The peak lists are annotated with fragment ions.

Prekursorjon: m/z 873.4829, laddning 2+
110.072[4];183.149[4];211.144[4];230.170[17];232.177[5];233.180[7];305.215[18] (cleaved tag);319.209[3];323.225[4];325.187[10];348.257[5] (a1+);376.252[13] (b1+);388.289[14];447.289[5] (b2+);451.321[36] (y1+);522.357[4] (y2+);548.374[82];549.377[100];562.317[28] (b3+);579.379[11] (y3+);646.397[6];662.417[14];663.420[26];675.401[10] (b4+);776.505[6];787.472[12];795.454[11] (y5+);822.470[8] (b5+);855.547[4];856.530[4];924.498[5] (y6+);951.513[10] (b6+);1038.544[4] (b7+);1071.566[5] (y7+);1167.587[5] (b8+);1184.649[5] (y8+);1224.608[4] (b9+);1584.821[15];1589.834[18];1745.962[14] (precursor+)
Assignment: [TMTpro]-AADLFESEGAK[TMTpro] [very strong]
Elemental formula: C65[13C]14H126N14[15N]4O25
Calculated mass: 1744.9493 Da
Precursor error: +1.1 ppm
Intensity explained: 36%
Bond coverage: 10 of 10
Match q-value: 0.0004
Source protein: Glutamyl-tRNA(Gln) amidotransferase subunit A, mitochondrial (QRSL1, Q9H0R6)
Neutral mass: 1744.951 Da
Stretches of unproven order: none

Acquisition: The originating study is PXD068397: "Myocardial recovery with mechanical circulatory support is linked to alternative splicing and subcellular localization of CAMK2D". Sample organism: Homo sapiens. Digestion was done with trypsin. MS instrument: Q Exactive HF-X. The peak lists were processed by MaxQuant, which moves fragments of known charge to their 1+ m/z.